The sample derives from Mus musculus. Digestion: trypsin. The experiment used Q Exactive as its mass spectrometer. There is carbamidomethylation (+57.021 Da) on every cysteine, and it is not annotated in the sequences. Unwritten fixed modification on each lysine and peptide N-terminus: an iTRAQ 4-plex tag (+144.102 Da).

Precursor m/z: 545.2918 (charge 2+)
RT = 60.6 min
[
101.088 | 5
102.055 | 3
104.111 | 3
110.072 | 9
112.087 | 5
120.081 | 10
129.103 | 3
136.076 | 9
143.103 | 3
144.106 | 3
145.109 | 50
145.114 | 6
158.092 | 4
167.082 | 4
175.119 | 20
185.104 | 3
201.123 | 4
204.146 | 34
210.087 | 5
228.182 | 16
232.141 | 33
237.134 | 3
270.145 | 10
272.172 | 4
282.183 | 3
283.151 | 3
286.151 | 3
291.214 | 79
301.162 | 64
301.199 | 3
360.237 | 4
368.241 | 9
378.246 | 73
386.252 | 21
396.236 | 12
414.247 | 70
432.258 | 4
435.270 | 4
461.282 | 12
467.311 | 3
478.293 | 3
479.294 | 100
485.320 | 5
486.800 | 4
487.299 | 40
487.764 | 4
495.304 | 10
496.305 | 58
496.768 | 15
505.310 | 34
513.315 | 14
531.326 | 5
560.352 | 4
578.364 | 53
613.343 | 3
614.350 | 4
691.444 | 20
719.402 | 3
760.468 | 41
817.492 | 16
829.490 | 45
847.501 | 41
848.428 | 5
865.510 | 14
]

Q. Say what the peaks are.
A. 291.214 [y1], 378.246 [y2], 479.294 [y3], 578.364 [y4], 691.444 [y5], 232.141 [b1], 360.237 [y2-H2O], 461.282 [y3-H2O], 560.352 [y4-H2O], 760.468 [y6-H3PO4], 301.162 [b2-H3PO4], 414.247 [b3-H3PO4], 513.315 [b4-H3PO4], 204.146 [a1], 496.305 [parent-H3PO4(2+)], 201.123 [VT internal], 145.109 [tag ion]

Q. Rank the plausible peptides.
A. SS(ph)LVTSK 0.99

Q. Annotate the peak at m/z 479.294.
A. Assignment for m/z 479.294: y3, i.e. the last 3 residues (TSK), charge 1+.

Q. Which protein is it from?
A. Alpha-endosulfine (Ensa, P60840), residues 108 to 114.

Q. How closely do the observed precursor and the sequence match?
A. Calculated m/z 545.2934 implies an error of -2.9 ppm.

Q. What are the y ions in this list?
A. y1, y2, y3, y4 and y5.